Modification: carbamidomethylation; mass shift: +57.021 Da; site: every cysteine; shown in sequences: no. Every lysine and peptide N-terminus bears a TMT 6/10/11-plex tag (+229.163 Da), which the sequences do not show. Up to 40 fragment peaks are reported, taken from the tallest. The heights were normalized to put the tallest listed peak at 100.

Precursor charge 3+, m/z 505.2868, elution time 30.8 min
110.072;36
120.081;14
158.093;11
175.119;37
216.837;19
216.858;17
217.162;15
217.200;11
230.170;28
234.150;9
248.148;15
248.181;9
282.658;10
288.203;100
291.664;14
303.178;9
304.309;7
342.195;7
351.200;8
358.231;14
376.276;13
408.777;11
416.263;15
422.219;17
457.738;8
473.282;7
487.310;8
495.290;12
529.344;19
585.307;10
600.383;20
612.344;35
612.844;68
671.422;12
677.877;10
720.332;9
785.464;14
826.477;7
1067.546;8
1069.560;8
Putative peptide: GAHSFNAALLAGR, 0.99
Error: +1.4 ppm; Intensity explained: 43%; Bond coverage: 10 of 12; Neutral mass: 1512.839 Da
Marked peaks: {"175.119": "y1+", "303.178": "y3+", "416.263": "y4+", "529.344": "y5+", "600.383": "y6+", "671.422": "y7+", "785.464": "y8+", "358.231": "b2+", "495.290": "b3+", "248.148": "b3++", "291.664": "b4++", "422.219": "b6++", "457.738": "b7++", "158.093": "y1-NH3+", "282.658": "b4-H2O++", "110.072": "imm(H)", "120.081": "imm(F)", "230.170": "cleaved tag"}

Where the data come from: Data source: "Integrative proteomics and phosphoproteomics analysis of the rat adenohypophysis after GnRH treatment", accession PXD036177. Species: Rattus norvegicus. Recorded for this sample: material: adenohypophysis; multiplexed conditions: negative control and GnRH (gonadorelin) treated. Proteins were subjected to digestion with trypsin. Acquired on Q Exactive HF with HCD.